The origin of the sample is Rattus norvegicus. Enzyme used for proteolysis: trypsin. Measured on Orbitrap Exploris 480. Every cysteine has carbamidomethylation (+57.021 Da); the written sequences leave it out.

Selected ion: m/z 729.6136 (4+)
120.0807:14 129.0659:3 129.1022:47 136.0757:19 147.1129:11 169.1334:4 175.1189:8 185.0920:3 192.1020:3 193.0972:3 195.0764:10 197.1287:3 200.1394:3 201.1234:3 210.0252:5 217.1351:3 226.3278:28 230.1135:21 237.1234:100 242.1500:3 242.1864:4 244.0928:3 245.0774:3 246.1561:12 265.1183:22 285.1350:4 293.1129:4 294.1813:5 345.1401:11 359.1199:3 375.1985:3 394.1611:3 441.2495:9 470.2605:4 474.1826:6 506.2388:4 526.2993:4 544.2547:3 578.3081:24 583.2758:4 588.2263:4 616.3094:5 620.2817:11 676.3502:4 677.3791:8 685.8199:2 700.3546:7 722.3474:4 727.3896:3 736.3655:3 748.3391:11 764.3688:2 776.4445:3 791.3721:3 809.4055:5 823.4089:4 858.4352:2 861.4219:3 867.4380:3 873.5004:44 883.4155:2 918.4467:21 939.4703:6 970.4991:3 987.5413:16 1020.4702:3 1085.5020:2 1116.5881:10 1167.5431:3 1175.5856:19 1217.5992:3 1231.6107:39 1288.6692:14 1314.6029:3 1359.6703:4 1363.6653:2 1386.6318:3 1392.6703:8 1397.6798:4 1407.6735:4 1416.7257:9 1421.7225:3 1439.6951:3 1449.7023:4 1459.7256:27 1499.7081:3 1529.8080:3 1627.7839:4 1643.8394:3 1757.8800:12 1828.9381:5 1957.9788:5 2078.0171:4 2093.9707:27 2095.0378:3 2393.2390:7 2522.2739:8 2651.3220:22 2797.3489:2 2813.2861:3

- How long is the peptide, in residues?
  Number of residues: 25.

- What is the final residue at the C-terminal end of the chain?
  Arginine (R).

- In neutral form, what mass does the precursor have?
  That works out to 2914.425 Da: (m/z − 1.00728) × 4.

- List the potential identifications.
    TYEEGLKHEANNLQLKEGLQNMEAR	0.99

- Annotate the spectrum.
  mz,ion
136.0757,immonium Y
175.1189,y1
237.1234,a2
242.1500,int(LQ)
242.1864,int(LK)
246.1561,y2
265.1183,b2
293.1129,int(YE)
375.1985,y3
394.1611,b3
506.2388,y4
544.2547,b9++
620.2817,y5
700.3546,y12-NH3++
748.3391,y6
861.4219,y7
918.4467,y8
1175.5856,y10
1288.6692,y11
1386.6318,b12
1416.7257,y12
1499.7081,b13
1529.8080,y13
1627.7839,b14
1643.8394,y14
1757.8800,y15
1828.9381,y16
1957.9788,y17
2078.0171,y18-NH3
2095.0378,y18
2393.2390,y21
2522.2739,y22
2651.3220,y23
2797.3489,y24-NH3